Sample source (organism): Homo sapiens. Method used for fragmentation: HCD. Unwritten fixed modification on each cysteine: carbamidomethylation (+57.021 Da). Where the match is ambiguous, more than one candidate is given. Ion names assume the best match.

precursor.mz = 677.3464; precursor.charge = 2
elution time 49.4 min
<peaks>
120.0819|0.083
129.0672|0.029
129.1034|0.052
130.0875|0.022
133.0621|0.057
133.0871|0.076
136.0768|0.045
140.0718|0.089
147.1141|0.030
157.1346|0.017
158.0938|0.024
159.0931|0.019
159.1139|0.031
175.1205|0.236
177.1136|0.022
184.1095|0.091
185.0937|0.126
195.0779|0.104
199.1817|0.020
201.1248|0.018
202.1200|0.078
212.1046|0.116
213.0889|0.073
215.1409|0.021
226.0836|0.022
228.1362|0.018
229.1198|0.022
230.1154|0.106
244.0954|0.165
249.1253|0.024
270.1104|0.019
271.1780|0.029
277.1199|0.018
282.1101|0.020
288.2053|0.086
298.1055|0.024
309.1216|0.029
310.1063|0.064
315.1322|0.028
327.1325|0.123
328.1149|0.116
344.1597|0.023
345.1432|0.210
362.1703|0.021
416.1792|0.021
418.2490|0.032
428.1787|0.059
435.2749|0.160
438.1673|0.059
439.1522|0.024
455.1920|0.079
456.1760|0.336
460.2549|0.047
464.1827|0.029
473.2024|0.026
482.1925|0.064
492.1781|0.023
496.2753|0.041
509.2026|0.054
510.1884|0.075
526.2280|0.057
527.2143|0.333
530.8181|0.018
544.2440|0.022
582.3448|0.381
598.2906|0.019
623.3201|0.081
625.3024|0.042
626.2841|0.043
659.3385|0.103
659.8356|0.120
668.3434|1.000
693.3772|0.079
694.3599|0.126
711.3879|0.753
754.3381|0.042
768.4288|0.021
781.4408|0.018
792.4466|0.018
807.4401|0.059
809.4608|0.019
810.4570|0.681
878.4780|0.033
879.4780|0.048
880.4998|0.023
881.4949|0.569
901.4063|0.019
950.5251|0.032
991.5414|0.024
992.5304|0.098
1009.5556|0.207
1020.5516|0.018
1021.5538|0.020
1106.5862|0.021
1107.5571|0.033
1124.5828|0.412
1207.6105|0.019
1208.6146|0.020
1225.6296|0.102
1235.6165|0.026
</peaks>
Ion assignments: y(1) +R 175.1205, y(2) +I 288.2053, y(3) +F 435.2749, y(4) +F 582.3448, y(5) +E 711.3879, y(6) +V 810.4570, y(7) +A 881.4949, y(8) +Q 1009.5556, y(9) +D 1124.5828, y(10) +T 1225.6296, b(2) +QT 230.1154, b(3) +D 345.1432, b(4) +Q 473.2024, b(5) +A 544.2440, y(1)-NH3 158.0938, y(2)-NH3 271.1780, y(3)-NH3 418.2490, y(5)-H2O 693.3772, y(5)-NH3 694.3599, y(6)-H2O 792.4466, y(8)-H2O 991.5414, y(8)-NH3 992.5304, y(8)-H2O++ 496.2753, y(9)-NH3 1107.5571, y(10)-H2O 1207.6105, y(10)-NH3 1208.6146, b(2)-H2O 212.1046, b(2)-NH3 213.0889, b(3)-H2O 327.1325, b(3)-NH3 328.1149, b(4)-H2O 455.1920, b(4)-NH3 456.1760, b(5)-H2O 526.2280, b(5)-NH3 527.2143, b(6)-H2O 625.3024, b(6)-NH3 626.2841, b(7)-H2O 754.3381, b(8)-H2O 901.4063, a(2) 202.1200, precursor-H2O++ 668.3434, internal-VE-CO 201.1248, internal-VE 229.1198, internal-DQ 244.0954, internal-EF-CO 249.1253, internal-EF 277.1199, internal-DQA 315.1322, internal-TDQA 416.1792, imm F 120.0819
Top hit: QTDQAVEFFIR [99%]
Modifications: none | Calculated mass: 1352.6725 Da | Bonds covered: 10 of 10 | Source protein: Stromal membrane-associated protein 1 (SMAP1, Q8IYB5) | Residues: 110-120 | Protein's organism: Homo sapiens | Measured neutral mass: 1352.678 Da | Order not shown by the fragments: none